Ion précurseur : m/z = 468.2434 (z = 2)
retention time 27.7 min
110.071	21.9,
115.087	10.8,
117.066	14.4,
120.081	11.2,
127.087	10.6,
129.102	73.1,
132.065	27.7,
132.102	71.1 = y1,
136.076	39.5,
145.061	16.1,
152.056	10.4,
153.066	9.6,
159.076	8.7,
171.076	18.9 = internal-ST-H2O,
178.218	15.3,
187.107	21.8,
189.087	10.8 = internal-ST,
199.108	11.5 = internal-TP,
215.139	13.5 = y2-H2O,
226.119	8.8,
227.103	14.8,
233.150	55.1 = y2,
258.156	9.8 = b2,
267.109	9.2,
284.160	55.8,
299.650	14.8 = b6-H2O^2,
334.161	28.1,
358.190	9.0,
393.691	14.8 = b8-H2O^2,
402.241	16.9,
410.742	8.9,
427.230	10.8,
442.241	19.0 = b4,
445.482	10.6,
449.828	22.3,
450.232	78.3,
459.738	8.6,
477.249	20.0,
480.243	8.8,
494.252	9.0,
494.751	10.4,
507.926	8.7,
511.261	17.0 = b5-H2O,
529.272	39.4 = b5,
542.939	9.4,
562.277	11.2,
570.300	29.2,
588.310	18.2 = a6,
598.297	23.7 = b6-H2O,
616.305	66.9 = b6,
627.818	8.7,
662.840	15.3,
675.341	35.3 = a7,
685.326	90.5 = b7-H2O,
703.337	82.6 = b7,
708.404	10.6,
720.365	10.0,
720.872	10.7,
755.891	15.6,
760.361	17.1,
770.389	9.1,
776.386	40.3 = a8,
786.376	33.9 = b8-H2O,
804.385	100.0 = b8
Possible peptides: {"RTPSSSSTL": 0.99}
Monoisotopic mass: 934.4720 Da
Explained intensity: 50%
Residues whose order the peaks leave open: R1-T2, P3-S4

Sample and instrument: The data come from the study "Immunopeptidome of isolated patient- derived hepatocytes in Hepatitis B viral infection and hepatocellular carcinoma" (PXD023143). Derived from Homo sapiens. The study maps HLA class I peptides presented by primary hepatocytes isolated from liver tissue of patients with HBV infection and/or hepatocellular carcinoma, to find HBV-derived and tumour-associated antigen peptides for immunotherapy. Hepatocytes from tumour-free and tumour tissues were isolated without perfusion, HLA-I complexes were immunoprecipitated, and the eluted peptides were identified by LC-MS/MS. Conditions of this sample: extract: HLA-I bound peptides (immunoprecipitation). There was no protease digestion in this experiment. Mass spectrometer Orbitrap Fusion Lumos, fragmentation HCD.